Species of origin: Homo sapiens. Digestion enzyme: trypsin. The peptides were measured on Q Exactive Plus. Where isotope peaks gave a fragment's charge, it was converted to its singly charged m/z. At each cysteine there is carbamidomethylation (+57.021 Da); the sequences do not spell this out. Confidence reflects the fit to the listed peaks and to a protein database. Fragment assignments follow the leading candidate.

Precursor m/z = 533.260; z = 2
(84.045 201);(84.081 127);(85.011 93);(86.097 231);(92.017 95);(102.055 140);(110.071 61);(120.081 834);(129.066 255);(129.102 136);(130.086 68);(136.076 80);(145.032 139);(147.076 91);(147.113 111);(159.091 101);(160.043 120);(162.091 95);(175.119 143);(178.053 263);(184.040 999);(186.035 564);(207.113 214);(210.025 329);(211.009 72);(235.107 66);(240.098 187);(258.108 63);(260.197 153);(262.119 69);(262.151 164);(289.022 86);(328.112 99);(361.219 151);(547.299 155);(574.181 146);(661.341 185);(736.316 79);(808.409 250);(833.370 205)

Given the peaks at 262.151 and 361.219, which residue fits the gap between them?
A gap of 99.068 fits valine (V), residue mass 99.068.

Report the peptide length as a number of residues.
Residues: 8.

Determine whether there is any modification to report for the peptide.
The answer is no.

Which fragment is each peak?
175.119 -> y1+ +R | 262.151 -> y2+ +S | 361.219 -> y3+ +V | 547.299 -> y4+ +W | 661.341 -> y5+ +N | 808.409 -> y6+ +F | 258.108 -> b2+ +EQ | 240.098 -> b2-H2O+ | 102.055 -> a1+ | 84.045 -> Imm-E-H2O | 120.081 -> Imm-F | 159.091 -> Imm-W

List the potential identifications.
EQFNWVSR (99%)

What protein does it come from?
Clusterin (CLU, P10909), residues 364 to 371.

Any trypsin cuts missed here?
No missed sites.

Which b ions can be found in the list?
b2.

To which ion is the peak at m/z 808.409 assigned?
The peak at m/z 808.409 is the ion y6+, which here means the last 6 residues (FNWVSR), charge 1+.